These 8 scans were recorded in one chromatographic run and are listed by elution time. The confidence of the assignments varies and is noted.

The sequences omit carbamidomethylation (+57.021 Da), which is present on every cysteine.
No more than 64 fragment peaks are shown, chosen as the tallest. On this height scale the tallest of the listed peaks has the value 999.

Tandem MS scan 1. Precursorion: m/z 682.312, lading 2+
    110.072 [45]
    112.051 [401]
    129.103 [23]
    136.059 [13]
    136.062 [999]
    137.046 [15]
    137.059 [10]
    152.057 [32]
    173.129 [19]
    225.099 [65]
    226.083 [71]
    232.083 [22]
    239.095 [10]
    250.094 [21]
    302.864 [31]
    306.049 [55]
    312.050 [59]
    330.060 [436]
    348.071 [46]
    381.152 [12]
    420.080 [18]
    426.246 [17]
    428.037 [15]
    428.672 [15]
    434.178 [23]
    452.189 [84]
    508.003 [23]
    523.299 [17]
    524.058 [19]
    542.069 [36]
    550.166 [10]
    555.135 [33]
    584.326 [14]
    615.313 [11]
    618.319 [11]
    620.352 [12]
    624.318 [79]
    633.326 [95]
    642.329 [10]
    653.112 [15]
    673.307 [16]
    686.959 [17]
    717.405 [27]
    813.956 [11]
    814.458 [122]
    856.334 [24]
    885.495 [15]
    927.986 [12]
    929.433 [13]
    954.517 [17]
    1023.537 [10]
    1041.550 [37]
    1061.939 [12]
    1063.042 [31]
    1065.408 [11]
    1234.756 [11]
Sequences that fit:
  HSSS[Phospho]APPPPPPGR: 0.80
  HSS[Phospho]SAPPPPPPGR: 0.15
Same sequence; the site is what is uncertain.
Protein match: WAS/WASL-interacting protein family member 2 (WIPF2, Q8TF74)
Peak labels for the first candidate:
110.07 → imm. H
225.10 → b2
381.15 → b4-H3PO4
426.25 → y4
452.19 → b5-H3PO4
523.30 → y5
550.17 → b5
620.35 → y6
633.33 → p-H3PO4^2
673.31 → p-H2O^2
717.41 → y7
814.46 → y8
885.50 → y9
954.52 → y10-H3PO4
1041.55 → y11-H3PO4

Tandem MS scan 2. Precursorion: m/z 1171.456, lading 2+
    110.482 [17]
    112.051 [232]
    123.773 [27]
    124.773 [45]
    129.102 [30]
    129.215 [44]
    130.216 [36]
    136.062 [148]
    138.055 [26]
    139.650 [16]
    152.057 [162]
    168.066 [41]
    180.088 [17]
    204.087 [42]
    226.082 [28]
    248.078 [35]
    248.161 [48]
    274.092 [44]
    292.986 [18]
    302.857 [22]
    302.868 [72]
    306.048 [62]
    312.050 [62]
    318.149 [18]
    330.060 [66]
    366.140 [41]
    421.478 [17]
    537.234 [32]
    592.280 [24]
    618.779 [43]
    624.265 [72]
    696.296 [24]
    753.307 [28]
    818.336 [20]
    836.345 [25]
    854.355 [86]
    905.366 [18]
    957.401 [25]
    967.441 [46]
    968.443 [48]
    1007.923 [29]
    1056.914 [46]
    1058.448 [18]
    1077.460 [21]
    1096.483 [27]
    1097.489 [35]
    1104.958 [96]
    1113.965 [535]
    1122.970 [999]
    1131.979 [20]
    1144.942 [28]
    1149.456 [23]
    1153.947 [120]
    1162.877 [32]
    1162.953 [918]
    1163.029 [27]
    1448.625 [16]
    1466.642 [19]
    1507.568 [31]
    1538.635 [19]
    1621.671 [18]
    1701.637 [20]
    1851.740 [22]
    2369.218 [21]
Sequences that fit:
  ETTCSKES[Phospho]NEELTESCETK: 0.80
  ETTCS[Phospho]KESNEELTESCETK: 0.10
Same sequence; the site is what is uncertain.
Protein match: Kininogen-1 (KNG1, P01042)
Peak labels for the first candidate:
129.10 → y1-H2O
248.16 → y2
537.23 → y4
624.27 → y5
753.31 → y6
818.34 → b7-H2O
836.35 → b7
854.36 → y7
905.37 → b8-H3PO4
967.44 → y8
968.44 → y8 13C
1096.48 → y9
1097.49 → y9 13C
1162.95 → p-NH3^2

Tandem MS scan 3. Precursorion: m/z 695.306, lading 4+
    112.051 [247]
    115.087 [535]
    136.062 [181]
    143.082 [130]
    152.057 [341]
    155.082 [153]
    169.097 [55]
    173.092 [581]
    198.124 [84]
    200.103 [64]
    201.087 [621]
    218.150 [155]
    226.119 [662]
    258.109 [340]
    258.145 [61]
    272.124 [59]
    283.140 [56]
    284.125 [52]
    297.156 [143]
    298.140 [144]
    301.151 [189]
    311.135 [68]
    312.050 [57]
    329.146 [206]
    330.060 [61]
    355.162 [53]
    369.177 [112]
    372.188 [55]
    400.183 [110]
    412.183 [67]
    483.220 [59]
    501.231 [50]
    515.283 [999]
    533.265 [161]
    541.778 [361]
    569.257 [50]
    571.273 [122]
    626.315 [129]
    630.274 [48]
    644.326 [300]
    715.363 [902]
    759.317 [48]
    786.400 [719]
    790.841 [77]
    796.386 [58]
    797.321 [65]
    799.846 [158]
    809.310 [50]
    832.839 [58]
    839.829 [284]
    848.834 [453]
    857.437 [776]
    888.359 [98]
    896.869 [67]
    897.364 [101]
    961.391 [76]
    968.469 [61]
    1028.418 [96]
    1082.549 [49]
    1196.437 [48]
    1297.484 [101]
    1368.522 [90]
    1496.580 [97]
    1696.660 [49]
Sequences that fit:
  AEGAATEEEGT[Phospho]PKESEPQAAAEPAEAK: 0.90
  AEGAATEEEGTPKES[Phospho]EPQAAAEPAEAK: 0.10
Same sequence; the site is what is uncertain.
Molecular formula: C111H177N30O51P | Protein match: Brain acid soluble protein 1 (BASP1, P80723)
Peak labels for the first candidate:
115.09 → internal AA-CO
143.08 → internal AA
169.10 → internal PA
173.09 → a2
198.12 → internal PQ-CO
200.10 → internal QA
201.09 → b2
218.15 → y2
226.12 → internal PQ
258.11 → b3
258.15 → y5^2
272.12 → internal AAE
297.16 → internal PQA
298.14 → internal AEP
301.15 → a4
311.14 → b4-H2O
329.15 → b4
355.16 → internal EPQ
369.18 → internal AAEP
372.19 → a5
400.18 → b5
483.22 → b6-H2O
501.23 → b6
515.28 → y5
533.27 → y11-NH3^2
541.78 → y11^2
571.27 → internal PKESE
626.32 → y6-H2O
630.27 → b7
644.33 → y6
715.36 → y7
759.32 → b8
786.40 → y8
799.85 → b16-H3PO4^2
839.83 → b16-H2O^2
848.83 → b16^2
857.44 → y9
888.36 → b9
897.36 → b17^2
961.39 → b18^2
968.47 → y10-NH3
1028.42 → b11-H3PO4
1082.55 → y11
1696.66 → b16

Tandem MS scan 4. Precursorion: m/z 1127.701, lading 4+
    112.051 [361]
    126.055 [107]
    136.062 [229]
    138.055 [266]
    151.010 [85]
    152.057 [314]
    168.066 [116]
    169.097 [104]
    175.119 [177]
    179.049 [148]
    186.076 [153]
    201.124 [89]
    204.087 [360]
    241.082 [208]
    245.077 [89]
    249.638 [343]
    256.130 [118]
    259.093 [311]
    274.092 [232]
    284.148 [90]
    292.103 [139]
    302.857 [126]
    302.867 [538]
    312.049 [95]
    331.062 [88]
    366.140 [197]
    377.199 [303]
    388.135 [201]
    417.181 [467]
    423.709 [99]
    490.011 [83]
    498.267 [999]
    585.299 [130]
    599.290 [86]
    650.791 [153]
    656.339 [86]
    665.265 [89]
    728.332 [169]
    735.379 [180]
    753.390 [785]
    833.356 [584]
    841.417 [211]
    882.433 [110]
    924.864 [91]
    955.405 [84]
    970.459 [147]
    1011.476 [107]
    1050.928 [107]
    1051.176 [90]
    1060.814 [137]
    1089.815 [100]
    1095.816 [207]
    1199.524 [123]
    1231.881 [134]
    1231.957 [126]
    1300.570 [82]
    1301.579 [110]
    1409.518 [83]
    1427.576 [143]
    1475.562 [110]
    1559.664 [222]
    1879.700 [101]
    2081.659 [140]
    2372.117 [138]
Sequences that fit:
  RQQDAEIEDNTNGS[Phospho]PASEDTPEEEEEEEEEEEPASPPER: 0.45
  RQQDAEIEDNTNGSPASEDT[Phospho]PEEEEEEEEEEEPASPPER: 0.30
  RQQDAEIEDNTNGSPAS[Phospho]EDTPEEEEEEEEEEEPASPPER: 0.15
Same sequence; the site is what is uncertain.
Protein match: Ephexin-1 (NGEF, Q8N5V2)
Peak labels for the first candidate:
175.12 → y1
249.64 → y4^2
256.13 → internal PAS
284.15 → y5-H2O^2
377.20 → y7^2
388.14 → internal EEE
498.27 → y4
585.30 → y5
599.29 → b5
650.79 → b11^2
656.34 → y6
728.33 → b6
735.38 → y7-H2O
753.39 → y7
841.42 → b7
882.43 → y8
970.46 → b8
1011.48 → y9
1199.52 → b10
1300.57 → b11
1301.58 → b11 13C

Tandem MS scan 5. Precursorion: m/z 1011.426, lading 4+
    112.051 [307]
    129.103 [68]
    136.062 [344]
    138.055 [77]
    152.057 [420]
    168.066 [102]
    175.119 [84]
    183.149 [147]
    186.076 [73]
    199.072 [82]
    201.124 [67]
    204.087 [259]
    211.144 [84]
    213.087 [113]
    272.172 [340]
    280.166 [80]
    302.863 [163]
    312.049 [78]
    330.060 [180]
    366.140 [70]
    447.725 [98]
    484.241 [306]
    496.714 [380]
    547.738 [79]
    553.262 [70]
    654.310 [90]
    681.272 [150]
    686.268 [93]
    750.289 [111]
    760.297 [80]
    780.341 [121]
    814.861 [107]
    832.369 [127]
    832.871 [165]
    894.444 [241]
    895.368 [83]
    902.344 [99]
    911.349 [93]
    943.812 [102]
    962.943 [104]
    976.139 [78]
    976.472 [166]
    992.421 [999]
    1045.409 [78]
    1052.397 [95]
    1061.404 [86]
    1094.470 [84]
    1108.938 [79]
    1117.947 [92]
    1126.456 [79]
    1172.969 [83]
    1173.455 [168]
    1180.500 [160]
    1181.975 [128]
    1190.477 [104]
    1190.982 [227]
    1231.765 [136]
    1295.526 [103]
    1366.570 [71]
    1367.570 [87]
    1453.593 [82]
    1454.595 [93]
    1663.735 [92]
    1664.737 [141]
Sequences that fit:
  EGTHATCASEEGGTESSESGSSLQPLSADSTPDVNQS[Phospho]PR: 0.90
Molecular formula: C156H249N48O74PS | Protein match: MAP kinase-activating death domain protein (MADD, Q8WXG6)
Peak labels:
175.12 → y1
183.15 → internal PL-CO
201.12 → internal SL
204.09 → b4-H2O^2
211.14 → internal PL
213.09 → internal PD
272.17 → y2
447.73 → y8-H3PO4^2
484.24 → internal PLSAD
496.71 → y8^2
681.27 → y5
750.29 → b15-H2O^2
780.34 → y6
832.37 → y15^2
832.87 → y15^2 13C
894.44 → y8-H3PO4
895.37 → y7
992.42 → y8
1126.46 → b23^2
1173.46 → b11
1180.50 → y10
1181.98 → b24-NH3^2
1190.48 → b24^2
1190.98 → b24^2 13C
1295.53 → y11
1366.57 → y12
1367.57 → y12 13C
1453.59 → y13
1454.60 → y13 13C
1663.74 → y15
1664.74 → y15 13C

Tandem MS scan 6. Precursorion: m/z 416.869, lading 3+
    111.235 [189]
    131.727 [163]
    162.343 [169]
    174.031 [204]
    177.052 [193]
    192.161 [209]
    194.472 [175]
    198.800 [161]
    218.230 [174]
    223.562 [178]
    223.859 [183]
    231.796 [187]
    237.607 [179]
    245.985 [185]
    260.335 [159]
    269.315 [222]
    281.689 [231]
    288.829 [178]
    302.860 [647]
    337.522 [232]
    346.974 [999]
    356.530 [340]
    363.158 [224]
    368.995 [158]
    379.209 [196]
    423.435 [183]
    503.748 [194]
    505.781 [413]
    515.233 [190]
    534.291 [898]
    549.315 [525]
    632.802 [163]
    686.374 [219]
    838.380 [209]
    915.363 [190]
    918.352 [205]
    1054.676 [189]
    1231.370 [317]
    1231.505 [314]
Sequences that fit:
  T[Phospho]GPNLHGLFGR: 0.99
Molecular formula: C52H82N17O17P
Peak labels:
337.52 → y9^3
356.53 → y10^3
379.21 → y3
505.78 → y9^2
534.29 → y10^2
549.32 → y5
686.37 → y6

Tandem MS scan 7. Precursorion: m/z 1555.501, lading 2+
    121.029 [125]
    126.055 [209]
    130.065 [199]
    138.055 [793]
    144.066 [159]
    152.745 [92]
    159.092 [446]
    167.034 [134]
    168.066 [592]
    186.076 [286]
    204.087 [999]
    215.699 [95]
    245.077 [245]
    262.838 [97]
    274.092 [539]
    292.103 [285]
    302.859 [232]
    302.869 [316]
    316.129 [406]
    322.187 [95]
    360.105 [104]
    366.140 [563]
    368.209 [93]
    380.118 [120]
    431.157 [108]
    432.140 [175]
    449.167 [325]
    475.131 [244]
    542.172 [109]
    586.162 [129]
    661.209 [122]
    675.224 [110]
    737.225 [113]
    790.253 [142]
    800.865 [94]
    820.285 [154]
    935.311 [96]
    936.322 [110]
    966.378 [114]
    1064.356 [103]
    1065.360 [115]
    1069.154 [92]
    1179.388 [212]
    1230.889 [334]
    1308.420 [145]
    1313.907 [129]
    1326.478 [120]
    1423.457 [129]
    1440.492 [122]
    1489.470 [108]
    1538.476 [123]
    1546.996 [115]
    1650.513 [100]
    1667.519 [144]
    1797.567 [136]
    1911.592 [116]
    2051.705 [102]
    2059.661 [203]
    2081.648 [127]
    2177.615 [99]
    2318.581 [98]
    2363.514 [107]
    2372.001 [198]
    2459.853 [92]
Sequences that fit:
  AIHSS[Phospho]DEDEDEDDEEDFEDDDEWED: 0.45
  AIHS[Phospho]SDEDEDEDDEEDFEDDDEWED: 0.45
Same sequence; the site is what is uncertain.
Protein match: Actin nucleation-promoting factor WASL (WASL, O00401)
Peak labels for the first candidate:
159.09 → imm. W
245.08 → y2-H2O
322.19 → b3
360.11 → internal DED
431.16 → y3-H2O
449.17 → y3
475.13 → internal DEDD
675.22 → y5-H2O
790.25 → y6-H2O
820.29 → b7
935.31 → b8
936.32 → b8 13C
966.38 → b9-H3PO4
1064.36 → b9
1065.36 → b9 13C
1179.39 → b10
1308.42 → b11
1423.46 → b12
1440.49 → b13-H3PO4
1538.48 → b13
1547.00 → p-NH3^2
1667.52 → b14
1911.59 → b16

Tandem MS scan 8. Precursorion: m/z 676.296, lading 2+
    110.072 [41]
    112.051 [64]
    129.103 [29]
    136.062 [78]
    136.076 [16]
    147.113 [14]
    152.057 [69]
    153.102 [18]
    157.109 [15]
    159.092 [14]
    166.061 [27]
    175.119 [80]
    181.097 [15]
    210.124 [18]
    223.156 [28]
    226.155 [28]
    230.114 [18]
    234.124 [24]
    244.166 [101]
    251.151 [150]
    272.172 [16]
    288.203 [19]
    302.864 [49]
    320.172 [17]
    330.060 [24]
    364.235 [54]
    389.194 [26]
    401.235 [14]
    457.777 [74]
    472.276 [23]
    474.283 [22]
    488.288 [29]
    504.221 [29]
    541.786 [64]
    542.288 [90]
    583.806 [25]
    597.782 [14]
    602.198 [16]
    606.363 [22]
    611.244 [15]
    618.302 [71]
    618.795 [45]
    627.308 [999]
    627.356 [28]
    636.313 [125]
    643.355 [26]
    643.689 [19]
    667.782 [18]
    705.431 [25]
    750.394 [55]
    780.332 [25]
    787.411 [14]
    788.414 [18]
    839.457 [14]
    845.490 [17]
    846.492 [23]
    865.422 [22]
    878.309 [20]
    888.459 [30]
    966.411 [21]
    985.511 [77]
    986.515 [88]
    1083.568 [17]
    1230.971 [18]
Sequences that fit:
  RYS[Phospho]DFEWLR: 0.99
Molecular formula: C59H83N16O19P | Protein match: Sorting nexin-3 (SNX3, O60493)
Peak labels:
136.08 → imm. Y
157.11 → y1-H2O
159.09 → imm. W
175.12 → y1
288.20 → y2
320.17 → b2
389.19 → b3-H3PO4
474.28 → y3
504.22 → b4-H3PO4
602.20 → b4
627.31 → p-H3PO4^2
667.78 → p-NH3^2
750.39 → y5
780.33 → b6-H3PO4
865.42 → y6
878.31 → b6
966.41 → b7-H3PO4

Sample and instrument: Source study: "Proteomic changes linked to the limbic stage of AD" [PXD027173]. The material is from Homo sapiens. Sample conditions: material: brain tissue, entorhinal cortex; clinical group: Alzheimer's disease (Braak stage III-IV); extract: Fe(III)-IMAC phosphopeptide enrichment. Digestion: trypsin. The instrument was Q Exactive HF, and the fragmentation method was HCD.